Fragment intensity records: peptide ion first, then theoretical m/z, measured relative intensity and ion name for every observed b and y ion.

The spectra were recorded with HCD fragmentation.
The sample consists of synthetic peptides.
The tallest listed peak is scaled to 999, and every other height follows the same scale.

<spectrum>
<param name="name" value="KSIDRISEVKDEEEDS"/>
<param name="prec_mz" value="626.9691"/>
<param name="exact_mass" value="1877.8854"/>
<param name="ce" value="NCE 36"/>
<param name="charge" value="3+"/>
<mz_values>106.050 216.134 221.077 300.677 329.218 350.119 357.219 465.256 514.790 578.838 600.346 636.351 700.873 713.430 718.331 765.394 775.844 829.915 832.386 851.326 875.903 887.429 929.505 950.395 1028.573 1156.668</mz_values>
<intensity_values>932 133 999 67 33 100 33 233 400 100 100 233 200 67 100 200 67 133 200 67 599 100 266 33 466 33</intensity_values>
<ann>"y1" "b2" "y2" "b5++" "b3" "y3" "b6++" "b8++" "b9++" "b10++" "b5" "b11++" "b12++" "b6" "y12++" "b13++" "y13++" "b14++" "y14++" "y7" "y15++" "b15++" "b8" "y8" "b9" "b10"</ann>
</spectrum>

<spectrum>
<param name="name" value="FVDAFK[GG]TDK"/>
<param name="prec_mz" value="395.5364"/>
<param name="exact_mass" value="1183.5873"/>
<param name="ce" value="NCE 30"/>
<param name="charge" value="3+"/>
<mz_values>147.113 247.144 262.140 362.171 363.187 376.701 412.219 433.208 605.325 752.394 823.431 938.458</mz_values>
<intensity_values>509 559 390 390 999 190 50 170 779 639 250 250</intensity_values>
<ann>"y1" "b2" "y2" "b3" "y3" "y5++" "y6++" "b4" "y4" "y5" "y6" "y7"</ann>
</spectrum>

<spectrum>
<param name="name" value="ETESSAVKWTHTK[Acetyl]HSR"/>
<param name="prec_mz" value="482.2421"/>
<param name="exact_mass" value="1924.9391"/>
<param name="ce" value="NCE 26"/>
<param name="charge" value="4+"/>
<mz_values>175.119 231.098 335.685 399.210 404.215 408.220 441.242 454.738 464.921 493.932 522.943 547.778 565.957 569.315 599.639 611.826 661.360 670.363 696.878 740.394 783.910</mz_values>
<intensity_values>10 10 60 10 50 30 30 10 120 270 999 110 539 30 70 140 80 60 50 60 40</intensity_values>
<ann>"y1" "b2" "y5++" "y3" "y6++" "y9+++" "y10+++" "y7++" "y11+++" "y12+++" "y13+++" "y8++" "y14+++" "y4" "y15+++" "y9++" "y10++" "y5" "y11++" "y12++" "y13++"</ann>
</spectrum>

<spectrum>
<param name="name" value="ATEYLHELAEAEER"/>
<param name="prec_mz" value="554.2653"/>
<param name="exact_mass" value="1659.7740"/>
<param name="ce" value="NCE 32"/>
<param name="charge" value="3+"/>
<mz_values>173.092 175.119 252.624 302.135 304.162 422.695 433.204 479.237 504.241 542.257 598.799 633.284 680.331 704.321 715.341 744.852 795.376 817.405 844.384 946.448 957.468 1028.505 1083.506 1157.547 1196.591</mz_values>
<intensity_values>500 210 30 30 430 20 180 20 559 999 250 509 390 729 30 659 310 569 90 639 80 40 280 20 50</intensity_values>
<ann>"b2" "y1" "y4++" "b3" "y2" "b7++" "y3" "b8++" "y4" "y9++" "y10++" "y5" "y11++" "y6" "b6" "y12++" "y13++" "y7" "b7" "y8" "b8" "b9" "y9" "b10" "y10"</ann>
</spectrum>

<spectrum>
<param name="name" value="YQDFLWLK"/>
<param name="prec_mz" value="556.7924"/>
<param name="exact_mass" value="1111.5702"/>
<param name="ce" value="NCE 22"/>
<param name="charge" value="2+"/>
<mz_values>147.113 260.197 292.129 407.156 446.276 475.261 554.225 559.360 667.309 706.429 821.456 853.388 949.514 966.472</mz_values>
<intensity_values>100 90 639 110 100 90 30 70 30 120 999 30 120 30</intensity_values>
<ann>"y1" "y2" "b2" "b3" "y3" "y7++" "b4" "y4" "b5" "y5" "y6" "b6" "y7" "b7"</ann>
</spectrum>

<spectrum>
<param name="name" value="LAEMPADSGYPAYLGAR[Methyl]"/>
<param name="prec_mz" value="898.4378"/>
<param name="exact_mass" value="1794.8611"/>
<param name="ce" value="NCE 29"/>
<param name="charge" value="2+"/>
<mz_values>185.128 189.135 314.171 317.193 430.277 445.212 593.341 664.378 676.336 741.856 761.430 924.494 981.515 1068.547 1183.574 1254.611 1351.664 1482.705</mz_values>
<intensity_values>380 50 839 70 60 140 30 20 559 170 699 100 190 250 200 110 999 40</intensity_values>
<ann>"b2" "y1" "b3" "y3" "y4" "b4" "y5" "y6" "y13++" "y14++" "y7" "y8" "y9" "y10" "y11" "y12" "y13" "y14"</ann>
</spectrum>

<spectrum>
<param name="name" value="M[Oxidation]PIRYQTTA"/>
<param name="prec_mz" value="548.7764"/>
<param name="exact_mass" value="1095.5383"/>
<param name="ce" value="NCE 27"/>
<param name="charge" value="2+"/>
<mz_values>191.103 245.095 292.150 358.180 403.205 453.729 475.259 504.253 739.373 805.403 852.457 906.450 949.510</mz_values>
<intensity_values>849 180 210 210 649 999 180 629 370 819 340 719 519</intensity_values>
<ann>"y2" "b2" "y3" "b3" "b6++" "b7++" "y8++" "b8++" "y6" "b6" "y7" "b7" "y8"</ann>
</spectrum>

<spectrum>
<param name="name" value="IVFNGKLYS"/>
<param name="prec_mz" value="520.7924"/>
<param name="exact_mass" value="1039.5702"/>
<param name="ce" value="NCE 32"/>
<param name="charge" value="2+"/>
<mz_values>106.050 213.160 269.113 360.228 414.716 464.250 510.292 531.293 567.314 659.388 681.357 772.472 828.425 927.493</mz_values>
<intensity_values>133 999 92 41 31 31 143 41 367 214 377 143 958 173</intensity_values>
<ann>"y1" "b2" "y2" "b3" "y7++" "y8++" "y4" "b5" "y5" "b6" "y6" "b7" "y7" "y8"</ann>
</spectrum>

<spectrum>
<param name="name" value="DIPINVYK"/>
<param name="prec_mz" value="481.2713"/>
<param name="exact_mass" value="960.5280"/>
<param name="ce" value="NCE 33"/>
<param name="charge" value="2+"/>
<mz_values>147.113 229.118 310.176 367.216 409.245 523.287 636.372 733.424</mz_values>
<intensity_values>170 380 300 999 120 569 360 969</intensity_values>
<ann>"y1" "b2" "y2" "y6++" "y3" "y4" "y5" "y6"</ann>
</spectrum>

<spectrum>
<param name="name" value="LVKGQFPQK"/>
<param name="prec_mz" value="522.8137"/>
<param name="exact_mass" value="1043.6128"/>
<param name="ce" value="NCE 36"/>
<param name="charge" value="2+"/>
<mz_values>147.113 213.160 275.171 372.224 398.276 416.737 466.272 519.293 526.335 647.351 673.403 704.373 832.468 931.536</mz_values>
<intensity_values>280 150 90 999 10 480 90 280 40 30 120 939 949 80</intensity_values>
<ann>"y1" "b2" "y2" "y3" "b4" "y7++" "y8++" "y4" "b5" "y5" "b6" "y6" "y7" "y8"</ann>
</spectrum>

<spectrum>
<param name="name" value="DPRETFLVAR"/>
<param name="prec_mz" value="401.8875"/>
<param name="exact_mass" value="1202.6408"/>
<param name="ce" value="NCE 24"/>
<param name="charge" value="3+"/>
<mz_values>173.116 175.119 229.658 246.156 300.143 303.192 345.224 373.677 430.219 458.309 496.288 498.231 544.814 599.278 605.377 746.347 859.431</mz_values>
<intensity_values>50 110 70 300 60 20 999 40 40 679 30 30 20 210 100 280 50</intensity_values>
<ann>"y3++" "y1" "y4++" "y2" "b5++" "y5++" "y3" "b6++" "b7++" "y4" "y8++" "b4" "y9++" "b5" "y5" "b6" "b7"</ann>
</spectrum>

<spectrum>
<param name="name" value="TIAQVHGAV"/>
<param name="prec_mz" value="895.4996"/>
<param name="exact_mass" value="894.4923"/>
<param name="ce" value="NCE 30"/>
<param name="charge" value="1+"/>
<mz_values>215.139 286.176 383.204 414.235 482.272 513.303 610.331 650.362 681.368 707.383 778.421</mz_values>
<intensity_values>150 40 999 280 190 200 70 280 130 230 340</intensity_values>
<ann>"b2" "b3" "y4" "b4" "y5" "b5" "y6" "b6" "y7" "b7" "b8"</ann>
</spectrum>

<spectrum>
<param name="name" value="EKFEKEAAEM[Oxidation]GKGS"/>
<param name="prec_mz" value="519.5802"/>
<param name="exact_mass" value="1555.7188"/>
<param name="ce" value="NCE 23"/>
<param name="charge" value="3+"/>
<mz_values>106.050 163.071 248.115 258.145 291.166 312.637 348.155 383.674 396.200 405.213 431.719 448.195 467.237 495.223 512.242 531.759 534.256 576.764 605.276 624.266 633.787 650.298 662.351 695.303 697.835 726.345 766.340 895.383 933.468</mz_values>
<intensity_values>30 80 20 70 10 70 40 30 30 50 30 30 40 140 90 60 40 160 30 90 10 999 20 70 60 20 40 10 10</intensity_values>
<ann>"y1" "y2" "y5++" "b2" "y3" "y6++" "y7++" "y8++" "b6++" "b3" "b7++" "y9++" "b8++" "y5" "y10++" "b9++" "b4" "y11++" "b10++" "y6" "b11++" "y12++" "b5" "y7" "b12++" "b13++" "y8" "y9" "b8"</ann>
</spectrum>